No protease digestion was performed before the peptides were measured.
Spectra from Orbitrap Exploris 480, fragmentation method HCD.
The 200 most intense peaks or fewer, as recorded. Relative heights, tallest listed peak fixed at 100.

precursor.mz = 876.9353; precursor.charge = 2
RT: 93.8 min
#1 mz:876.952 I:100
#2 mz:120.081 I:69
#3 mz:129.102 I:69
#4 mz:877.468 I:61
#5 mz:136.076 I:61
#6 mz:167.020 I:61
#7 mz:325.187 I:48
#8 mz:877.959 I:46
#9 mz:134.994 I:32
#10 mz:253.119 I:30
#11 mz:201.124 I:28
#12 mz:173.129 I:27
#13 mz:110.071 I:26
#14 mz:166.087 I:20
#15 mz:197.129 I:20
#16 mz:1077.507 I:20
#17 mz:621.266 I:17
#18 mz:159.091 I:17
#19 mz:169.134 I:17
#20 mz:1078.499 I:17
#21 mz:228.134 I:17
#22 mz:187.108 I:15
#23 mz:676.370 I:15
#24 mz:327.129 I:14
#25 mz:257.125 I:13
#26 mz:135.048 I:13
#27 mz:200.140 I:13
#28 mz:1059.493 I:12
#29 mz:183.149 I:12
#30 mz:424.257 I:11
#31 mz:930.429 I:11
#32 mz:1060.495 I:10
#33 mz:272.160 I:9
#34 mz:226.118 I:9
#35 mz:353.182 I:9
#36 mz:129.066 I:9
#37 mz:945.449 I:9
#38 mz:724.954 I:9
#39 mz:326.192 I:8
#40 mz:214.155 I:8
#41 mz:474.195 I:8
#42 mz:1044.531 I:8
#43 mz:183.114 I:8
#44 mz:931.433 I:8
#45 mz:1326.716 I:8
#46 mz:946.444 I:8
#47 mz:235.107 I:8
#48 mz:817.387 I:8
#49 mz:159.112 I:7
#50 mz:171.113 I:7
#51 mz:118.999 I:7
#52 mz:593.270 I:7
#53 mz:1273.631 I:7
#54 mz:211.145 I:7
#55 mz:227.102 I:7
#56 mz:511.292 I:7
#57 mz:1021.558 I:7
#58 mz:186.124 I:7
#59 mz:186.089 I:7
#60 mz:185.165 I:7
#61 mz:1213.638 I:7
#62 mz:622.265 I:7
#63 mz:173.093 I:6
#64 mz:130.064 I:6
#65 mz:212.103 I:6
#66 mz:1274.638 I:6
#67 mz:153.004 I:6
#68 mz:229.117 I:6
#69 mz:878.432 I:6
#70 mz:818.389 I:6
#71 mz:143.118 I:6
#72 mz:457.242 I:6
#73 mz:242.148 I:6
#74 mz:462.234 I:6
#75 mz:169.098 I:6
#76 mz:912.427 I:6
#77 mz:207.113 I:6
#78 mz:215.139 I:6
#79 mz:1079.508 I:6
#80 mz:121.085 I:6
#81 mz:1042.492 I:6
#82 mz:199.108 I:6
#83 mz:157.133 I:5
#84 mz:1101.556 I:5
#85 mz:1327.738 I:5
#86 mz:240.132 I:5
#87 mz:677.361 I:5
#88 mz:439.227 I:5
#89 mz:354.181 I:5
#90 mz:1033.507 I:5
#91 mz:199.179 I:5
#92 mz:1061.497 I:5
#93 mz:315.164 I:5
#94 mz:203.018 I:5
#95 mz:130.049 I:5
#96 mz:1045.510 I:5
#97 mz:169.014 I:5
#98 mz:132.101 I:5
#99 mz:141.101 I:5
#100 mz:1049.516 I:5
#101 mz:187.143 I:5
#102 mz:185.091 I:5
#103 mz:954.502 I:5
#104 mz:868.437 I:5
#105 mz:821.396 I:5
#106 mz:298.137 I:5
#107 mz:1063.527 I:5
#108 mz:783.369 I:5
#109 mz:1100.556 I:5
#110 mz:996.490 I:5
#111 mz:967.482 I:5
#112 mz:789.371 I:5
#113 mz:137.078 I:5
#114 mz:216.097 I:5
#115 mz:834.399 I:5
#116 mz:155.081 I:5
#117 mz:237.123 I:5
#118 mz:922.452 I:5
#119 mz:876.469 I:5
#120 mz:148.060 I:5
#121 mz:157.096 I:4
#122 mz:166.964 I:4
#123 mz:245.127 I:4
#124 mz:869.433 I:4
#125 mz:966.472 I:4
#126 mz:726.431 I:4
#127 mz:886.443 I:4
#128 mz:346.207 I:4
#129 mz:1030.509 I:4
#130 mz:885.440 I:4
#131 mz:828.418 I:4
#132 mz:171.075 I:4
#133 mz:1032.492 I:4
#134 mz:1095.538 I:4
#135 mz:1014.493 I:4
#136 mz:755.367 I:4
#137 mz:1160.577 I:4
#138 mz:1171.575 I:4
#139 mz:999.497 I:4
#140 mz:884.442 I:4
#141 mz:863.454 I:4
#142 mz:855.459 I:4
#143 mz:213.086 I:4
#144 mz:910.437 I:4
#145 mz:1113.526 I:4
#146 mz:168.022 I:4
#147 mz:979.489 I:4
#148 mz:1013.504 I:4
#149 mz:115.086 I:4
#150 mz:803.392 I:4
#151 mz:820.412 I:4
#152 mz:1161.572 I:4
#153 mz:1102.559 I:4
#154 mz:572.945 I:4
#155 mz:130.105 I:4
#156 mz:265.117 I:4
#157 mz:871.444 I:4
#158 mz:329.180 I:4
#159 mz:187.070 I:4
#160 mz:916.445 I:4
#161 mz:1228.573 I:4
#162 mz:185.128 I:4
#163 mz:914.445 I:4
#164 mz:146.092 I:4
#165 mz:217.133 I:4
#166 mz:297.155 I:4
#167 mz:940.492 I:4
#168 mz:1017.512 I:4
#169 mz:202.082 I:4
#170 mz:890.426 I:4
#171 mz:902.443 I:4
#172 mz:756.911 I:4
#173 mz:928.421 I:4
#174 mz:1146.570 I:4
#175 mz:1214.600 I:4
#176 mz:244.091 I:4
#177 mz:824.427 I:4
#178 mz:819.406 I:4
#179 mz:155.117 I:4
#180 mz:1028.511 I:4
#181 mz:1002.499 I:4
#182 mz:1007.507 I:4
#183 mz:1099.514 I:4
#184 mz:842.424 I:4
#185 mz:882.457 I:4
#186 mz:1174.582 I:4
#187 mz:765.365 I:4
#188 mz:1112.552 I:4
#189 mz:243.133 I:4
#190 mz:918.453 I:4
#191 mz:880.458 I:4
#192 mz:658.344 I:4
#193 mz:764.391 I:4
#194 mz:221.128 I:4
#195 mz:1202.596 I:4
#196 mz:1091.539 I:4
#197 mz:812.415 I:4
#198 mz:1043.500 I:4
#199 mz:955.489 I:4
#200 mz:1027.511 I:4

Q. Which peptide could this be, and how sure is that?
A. SIAGQPNDFFPVQVSF
Chance of being right: 99%

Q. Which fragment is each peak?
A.
m/z 120.081: immonium F
m/z 121.085: immonium F isotope
m/z 166.087: y1
m/z 173.129: a2
m/z 183.114: b2-H2O
m/z 201.124: b2
m/z 235.107: y2-H2O
m/z 253.119: y2
m/z 257.125: internal-AGQ
m/z 272.160: b3
m/z 325.187: internal-PVQ
m/z 326.192: internal-PVQ isotope
m/z 327.129: internal-PND
m/z 329.180: b4
m/z 354.181: internal-AGQP
m/z 424.257: internal-PVQV
m/z 439.227: b5-H2O
m/z 457.242: b5
m/z 462.234: y4-H2O
m/z 511.292: internal-PVQVS
m/z 621.266: internal-PNDFF
m/z 622.265: internal-PNDFF isotope
m/z 676.370: y6
m/z 755.367: a8
m/z 765.365: b8-H2O
m/z 783.369: b8
m/z 868.437: parent-NH3++
m/z 902.443: a9
m/z 912.427: b9-H2O
m/z 930.429: b9
m/z 931.433: b9 isotope
m/z 1059.493: b10-H2O
m/z 1060.495: b10-H2O isotope
m/z 1061.497: b10-H2O 2nd isotope
m/z 1077.507: b10
m/z 1273.631: b12
m/z 1274.638: b12 isotope

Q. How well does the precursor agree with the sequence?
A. Expected m/z 876.9332; deviation +2.4 ppm.

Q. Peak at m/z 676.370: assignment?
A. That peak, m/z 676.370, is y6: the last 6 residues (PVQVSF), charge 1+.